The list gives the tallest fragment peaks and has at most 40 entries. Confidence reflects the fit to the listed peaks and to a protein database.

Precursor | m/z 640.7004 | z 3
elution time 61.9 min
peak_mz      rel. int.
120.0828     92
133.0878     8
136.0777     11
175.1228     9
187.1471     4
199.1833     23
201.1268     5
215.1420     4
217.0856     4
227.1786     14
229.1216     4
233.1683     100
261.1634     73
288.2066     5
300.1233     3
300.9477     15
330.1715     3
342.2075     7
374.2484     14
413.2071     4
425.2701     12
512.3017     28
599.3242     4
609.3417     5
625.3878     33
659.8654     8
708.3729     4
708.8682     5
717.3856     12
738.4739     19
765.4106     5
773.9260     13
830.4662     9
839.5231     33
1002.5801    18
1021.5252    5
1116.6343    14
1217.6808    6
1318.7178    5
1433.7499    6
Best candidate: FLLLDTTNYTILSHLR, probability 99%
PTMs: none | Monoisotopic mass: 1919.0516 Da | Precursor mass error: +14.4 ppm | Intensity explained: 94% | Bond coverage: 14 of 15 | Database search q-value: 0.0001 | Protein: Formamidopyrimidine-DNA glycosylase (mutM, A0A1D2JZZ8) | Protein positions: 60-75 | Taxon: Brochothrix thermosphacta | Order not fixed by the main ion series: F1-L2
Assignments:
immonium F 120.0828
immonium Y 136.0777
y1 175.1228
int. TI-CO 187.1471
int. LL-CO 199.1833
int. LS 201.1268
int. TI 215.1420
int. DT 217.0856
int. LL 227.1786
int. LD 229.1216
a2 233.1683
b2 261.1634
y2 288.2066
int. LDT 330.1715
int. LLD 342.2075
b3 374.2484
y3 425.2701
y4 512.3017
y10 2+ 609.3417
y5 625.3878
y11 2+ 659.8654
y12-H2O 2+ 708.3729
y12-NH3 2+ 708.8682
y12 2+ 717.3856
y6 738.4739
y13-NH3 2+ 765.4106
y13 2+ 773.9260
y14 2+ 830.4662
y7 839.5231
y8 1002.5801
y9 1116.6343
y10 1217.6808
y11 1318.7178
y12 1433.7499

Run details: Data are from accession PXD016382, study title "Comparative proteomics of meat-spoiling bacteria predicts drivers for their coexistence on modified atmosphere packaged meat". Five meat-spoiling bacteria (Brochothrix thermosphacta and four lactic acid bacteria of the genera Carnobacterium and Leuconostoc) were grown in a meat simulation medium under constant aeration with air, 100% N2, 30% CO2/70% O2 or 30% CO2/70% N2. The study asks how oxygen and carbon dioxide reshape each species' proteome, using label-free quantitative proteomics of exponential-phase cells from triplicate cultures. The sample: material: bacterial cells; medium: meat simulation medium; time: exponential growth phase. Protease used: trypsin. The instrument was Q Exactive HF-X, and the fragmentation method was HCD.